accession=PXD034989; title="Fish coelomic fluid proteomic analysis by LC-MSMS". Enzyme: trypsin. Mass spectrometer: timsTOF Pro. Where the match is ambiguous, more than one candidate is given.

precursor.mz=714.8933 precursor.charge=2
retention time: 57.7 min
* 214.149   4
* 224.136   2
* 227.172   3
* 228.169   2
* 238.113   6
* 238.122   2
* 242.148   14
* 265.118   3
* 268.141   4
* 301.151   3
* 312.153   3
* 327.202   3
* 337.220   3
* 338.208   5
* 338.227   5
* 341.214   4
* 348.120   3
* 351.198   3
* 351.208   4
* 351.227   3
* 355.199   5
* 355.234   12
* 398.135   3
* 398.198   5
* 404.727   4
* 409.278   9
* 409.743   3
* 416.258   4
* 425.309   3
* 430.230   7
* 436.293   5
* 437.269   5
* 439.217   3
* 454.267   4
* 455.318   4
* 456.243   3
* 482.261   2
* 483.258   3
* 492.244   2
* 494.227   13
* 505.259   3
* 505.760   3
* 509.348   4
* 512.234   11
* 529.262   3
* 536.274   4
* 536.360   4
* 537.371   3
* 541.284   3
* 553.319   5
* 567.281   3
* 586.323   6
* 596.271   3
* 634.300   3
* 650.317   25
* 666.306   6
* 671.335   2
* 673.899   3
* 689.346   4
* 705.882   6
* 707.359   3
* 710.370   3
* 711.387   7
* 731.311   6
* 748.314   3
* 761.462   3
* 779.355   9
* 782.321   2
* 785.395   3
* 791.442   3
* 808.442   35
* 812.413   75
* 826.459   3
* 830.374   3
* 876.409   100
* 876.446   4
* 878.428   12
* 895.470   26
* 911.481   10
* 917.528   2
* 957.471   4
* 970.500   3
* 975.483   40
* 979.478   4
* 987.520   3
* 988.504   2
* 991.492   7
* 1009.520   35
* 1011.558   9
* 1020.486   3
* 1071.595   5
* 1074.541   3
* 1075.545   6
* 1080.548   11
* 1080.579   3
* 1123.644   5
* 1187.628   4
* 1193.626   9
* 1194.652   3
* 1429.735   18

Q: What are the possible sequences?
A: QLLVVPEGVEM(+15.99)AK [firm]

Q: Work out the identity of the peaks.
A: 224.136 b2-H2O, 242.148 b2, 337.220 b3-H2O, 338.208 b3-NH3, 348.120 internal-EM(+15.99)A, 355.234 b3, 409.278 internal-LVVP, 425.309 internal-LLVV, 430.230 y4-CH4SO, 436.293 b4-H2O, 437.269 b4-NH3, 494.227 y4, 512.234 internal-PEGVE, 529.262 y10-NH3++, 650.317 y6, 705.882 prec-H2O++, 761.462 b7-H2O, 779.355 y7, 812.413 y8-CH4SO, 876.409 y8, 911.481 y9-CH4SO, 917.528 b9-H2O, 957.471 y9-H2O, 975.483 y9, 1074.541 y10, 1187.628 y11, 1193.626 b11-H2O

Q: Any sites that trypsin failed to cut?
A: No, none.

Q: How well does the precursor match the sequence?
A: m/z calculated: 714.8920. Resulting error: +1.8 ppm.

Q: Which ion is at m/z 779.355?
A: It is y7 at m/z 779.355: the last 7 residues (EGVEMAK), charge 1+.